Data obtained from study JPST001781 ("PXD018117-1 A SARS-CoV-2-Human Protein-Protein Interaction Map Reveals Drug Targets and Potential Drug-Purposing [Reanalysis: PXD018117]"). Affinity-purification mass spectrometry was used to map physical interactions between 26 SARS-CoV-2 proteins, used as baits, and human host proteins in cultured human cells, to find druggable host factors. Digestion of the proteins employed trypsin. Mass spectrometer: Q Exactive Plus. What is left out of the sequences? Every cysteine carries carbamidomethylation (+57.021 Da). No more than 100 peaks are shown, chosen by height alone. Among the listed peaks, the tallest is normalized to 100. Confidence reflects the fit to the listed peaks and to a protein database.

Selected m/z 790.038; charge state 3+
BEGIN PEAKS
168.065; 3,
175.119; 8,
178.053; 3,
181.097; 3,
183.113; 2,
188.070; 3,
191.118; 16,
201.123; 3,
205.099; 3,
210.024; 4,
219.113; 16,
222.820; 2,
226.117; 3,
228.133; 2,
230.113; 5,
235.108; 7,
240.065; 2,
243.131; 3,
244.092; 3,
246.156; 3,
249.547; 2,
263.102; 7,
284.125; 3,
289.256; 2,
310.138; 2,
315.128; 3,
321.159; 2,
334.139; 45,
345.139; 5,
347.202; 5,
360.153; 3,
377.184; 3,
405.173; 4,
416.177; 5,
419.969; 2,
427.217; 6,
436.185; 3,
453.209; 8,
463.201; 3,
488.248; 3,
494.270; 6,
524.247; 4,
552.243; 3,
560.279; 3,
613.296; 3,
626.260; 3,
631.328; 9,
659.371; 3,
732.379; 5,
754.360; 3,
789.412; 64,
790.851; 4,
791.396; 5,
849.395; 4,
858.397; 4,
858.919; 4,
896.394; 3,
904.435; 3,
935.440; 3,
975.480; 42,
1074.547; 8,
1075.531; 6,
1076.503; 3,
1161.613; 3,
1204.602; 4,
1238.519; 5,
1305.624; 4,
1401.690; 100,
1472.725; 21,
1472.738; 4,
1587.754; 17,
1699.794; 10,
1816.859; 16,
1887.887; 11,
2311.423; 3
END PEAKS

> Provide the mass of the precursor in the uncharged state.
2367.092 Da, i.e. (m/z − 1.00728) × 3.

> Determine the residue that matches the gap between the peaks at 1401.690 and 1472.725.
Delta = 71.035; match: alanine (A) (residue mass 71.037).

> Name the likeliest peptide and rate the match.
{"FADFATQDAPTEVWGTHFTAR": "confident"}

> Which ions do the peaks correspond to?
y1 175.119, a2 191.118, b2 219.113, internal-TQ 230.113, internal-DF-CO 235.108, internal-QD 244.092, y2 246.156, internal-DF 263.102, internal-DAP 284.125, internal-QDA 315.128, b3 334.139, internal-TQD 345.139, y3 347.202, internal-ADFA 405.173, internal-ATQD 416.177, internal-PTEV 427.217, b4-H2O 463.201, y8++ 488.248, y4 494.270, a5 524.247, b5 552.243, internal-PTEVW 613.296, y5 631.328, y6 732.379, y17-H2O++ 935.440, y8 975.480, y9 1074.547, y12 1401.690, y13 1472.725, y14 1587.754, y16 1816.859, y17 1887.887

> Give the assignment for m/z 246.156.
m/z 246.156 corresponds to y2, i.e. the last 2 residues (AR), charge 1+.

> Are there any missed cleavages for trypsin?
Zero.